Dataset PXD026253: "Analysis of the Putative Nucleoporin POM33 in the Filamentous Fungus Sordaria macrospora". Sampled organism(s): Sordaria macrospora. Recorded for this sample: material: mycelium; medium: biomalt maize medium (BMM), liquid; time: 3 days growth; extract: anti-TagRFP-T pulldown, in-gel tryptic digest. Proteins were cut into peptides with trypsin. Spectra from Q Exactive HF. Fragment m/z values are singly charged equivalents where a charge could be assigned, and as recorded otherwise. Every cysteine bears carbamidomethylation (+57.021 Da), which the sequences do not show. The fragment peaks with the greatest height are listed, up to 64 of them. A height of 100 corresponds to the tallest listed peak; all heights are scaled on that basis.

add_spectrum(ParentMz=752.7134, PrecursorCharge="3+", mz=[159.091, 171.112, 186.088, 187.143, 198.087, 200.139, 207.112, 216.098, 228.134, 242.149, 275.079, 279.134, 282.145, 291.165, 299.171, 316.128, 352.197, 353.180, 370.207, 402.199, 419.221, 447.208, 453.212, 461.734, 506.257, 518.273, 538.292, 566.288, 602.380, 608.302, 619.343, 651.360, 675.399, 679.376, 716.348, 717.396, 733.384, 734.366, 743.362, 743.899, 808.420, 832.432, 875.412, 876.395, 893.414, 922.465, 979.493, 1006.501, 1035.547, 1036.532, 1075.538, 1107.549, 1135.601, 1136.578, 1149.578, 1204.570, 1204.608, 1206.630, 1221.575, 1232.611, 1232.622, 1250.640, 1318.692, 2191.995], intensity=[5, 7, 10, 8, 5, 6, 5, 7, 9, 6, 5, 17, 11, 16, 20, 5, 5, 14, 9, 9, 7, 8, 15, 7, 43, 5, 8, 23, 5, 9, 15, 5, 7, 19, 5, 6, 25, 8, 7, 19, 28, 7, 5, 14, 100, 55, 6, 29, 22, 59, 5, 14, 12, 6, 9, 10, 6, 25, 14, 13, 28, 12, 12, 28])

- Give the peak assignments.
  291.165,y_3
419.221,y_4
506.257,y_5
619.343,y_6
733.384,y_7
893.414,y_8
447.208,y_8++
1006.501,y_9
1107.549,y_10
1221.575,y_11
453.212,b_4
566.288,b_5
679.376,b_6
808.420,b_7
922.465,b_8
461.734,b_8++
1035.547,b_9
518.273,b_9++
1149.578,b_10
1250.640,b_11
402.199,y_4-NH3
716.348,y_7-NH3
875.412,y_8-H2O
876.395,y_8-NH3
1204.570,y_11-NH3
1232.622,b_11-H2O
186.088,internal QG
198.087,internal NT-H2O
200.139,internal NL-CO
216.098,internal NT
228.134,internal NL
275.079,internal CN

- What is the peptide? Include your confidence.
  LSDHLLENLNTLCNISQGSK
Probability correct: 99%
Lower-ranked matches: none in contention

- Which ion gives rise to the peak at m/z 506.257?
  The ion observed at m/z 506.257 is y_5. It represents the last 5 residues (SQGSK), charge 1+.

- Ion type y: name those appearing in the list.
  y3, y4, y5, y6, y7, y8, y9, y10 and y11.

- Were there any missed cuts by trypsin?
  Missed cleavages: none.